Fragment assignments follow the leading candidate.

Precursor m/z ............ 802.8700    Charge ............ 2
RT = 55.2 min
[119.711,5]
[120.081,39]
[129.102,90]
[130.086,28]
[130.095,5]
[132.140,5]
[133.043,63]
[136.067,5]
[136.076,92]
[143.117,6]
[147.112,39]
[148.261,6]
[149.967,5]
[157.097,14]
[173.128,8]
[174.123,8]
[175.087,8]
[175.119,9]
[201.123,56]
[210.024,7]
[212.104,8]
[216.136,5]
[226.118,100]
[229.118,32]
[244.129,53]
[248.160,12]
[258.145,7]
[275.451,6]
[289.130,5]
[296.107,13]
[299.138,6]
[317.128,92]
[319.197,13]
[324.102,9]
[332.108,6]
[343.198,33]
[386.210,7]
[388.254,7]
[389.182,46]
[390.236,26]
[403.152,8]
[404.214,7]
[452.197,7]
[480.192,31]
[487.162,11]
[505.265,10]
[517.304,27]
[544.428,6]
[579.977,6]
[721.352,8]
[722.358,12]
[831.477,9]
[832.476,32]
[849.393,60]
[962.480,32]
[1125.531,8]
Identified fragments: 147.112 -> y1, 248.160 -> y2, 319.197 -> y3, 390.236 -> y4, 505.265 -> y5, 849.393 -> y9, 962.480 -> y10, 1125.531 -> y11, 157.097 -> b1, 317.128 -> b2, 480.192 -> b3, 130.086 -> y1-NH3, 129.102 -> a1, 289.130 -> a2, 452.197 -> a3, 226.118 -> int(AAT-H2O), 244.129 -> int(AAT), 296.107 -> int(C[Carbamidomethyl]Y-CO), 324.102 -> int(C[Carbamidomethyl]Y), 332.108 -> int(TDD), 343.198 -> int(IGAT), 487.162 -> int(C[Carbamidomethyl]YY), 133.043 -> C(cam) immonium, 136.076 -> Y immonium
Candidate peptides:
* [Carbamyl]-LC[Carbamidomethyl]YYIGATDDAATK [confident]
Mods: carbamylation on the N-terminus and carbamidomethylation on C2
Molecular formula: C69H105N17O25S
Error: +4.1 ppm
Bond coverage: 10 of 13
Protein's organism: Homo sapiens
Measured neutral mass: 1603.725 Da

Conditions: The sample was obtained from Homo sapiens. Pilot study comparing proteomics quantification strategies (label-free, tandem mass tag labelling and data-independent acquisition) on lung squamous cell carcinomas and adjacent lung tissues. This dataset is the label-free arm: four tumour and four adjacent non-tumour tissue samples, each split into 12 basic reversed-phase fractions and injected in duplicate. Conditions of this sample: material: lung tissue; clinical group: lung squamous cell carcinoma tumor; method: label-free LC-MS/MS, Q Exactive, basic reversed-phase fractionation; fraction: bRPLC fraction 03. The proteins underwent trypsin digestion. Note that fragmentation was by HCD.